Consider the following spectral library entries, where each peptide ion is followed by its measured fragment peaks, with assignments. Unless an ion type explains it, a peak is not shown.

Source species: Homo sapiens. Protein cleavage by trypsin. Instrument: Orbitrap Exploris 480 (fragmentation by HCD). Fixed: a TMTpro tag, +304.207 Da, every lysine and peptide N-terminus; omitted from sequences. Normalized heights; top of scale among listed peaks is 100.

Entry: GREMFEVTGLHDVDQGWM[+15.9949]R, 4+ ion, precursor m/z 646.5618
110.071 | 100 [imm(H)]
112.087 | 2 [imm(R-NH3)]
120.081 | 18 [imm(F)]
158.093 | 4 [y1-NH3+]
159.092 | 9 [imm(W)]
175.119 | 14 [y1+]
253.093 | 10 [internal HD]
305.215 | 9 [intact tag]
501.257 | 4 [y4-CH4SO+]
527.769 | 9 [b6++]
559.617 | 6 [b12+++]
577.303 | 4 [b7++]
627.826 | 4 [b8++]
629.315 | 16 [y5-CH4SO+]
630.357 | 3 [b3-NH3+]
656.338 | 27 [b9++]
693.310 | 3 [y5+]
712.880 | 10 [b10++]
744.342 | 10 [y6-CH4SO+]
761.396 | 2 [b4-NH3+]
808.337 | 2 [y6+]
843.410 | 10 [y7-CH4SO+]
958.437 | 18 [y8-CH4SO+]
1095.497 | 4 [y9-CH4SO+]
1237.625 | 2 [b8-NH3+]
1311.671 | 5 [b9+]
Est. probability: 99%

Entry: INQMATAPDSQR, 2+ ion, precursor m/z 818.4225
112.087 | 10 [imm(R-NH3)]
158.093 | 10 [y1-NH3+]
175.119 | 73 [y1+]
286.151 | 13 [y2-NH3+]
303.177 | 13 [y2+]
305.214 | 58 [intact tag]
390.209 | 100 [y3+]
390.303 | 40 [a1+]
418.298 | 26 [b1+]
532.341 | 13 [b2+]
602.289 | 14 [y5+]
660.400 | 13 [b3+]
Est. probability: 99%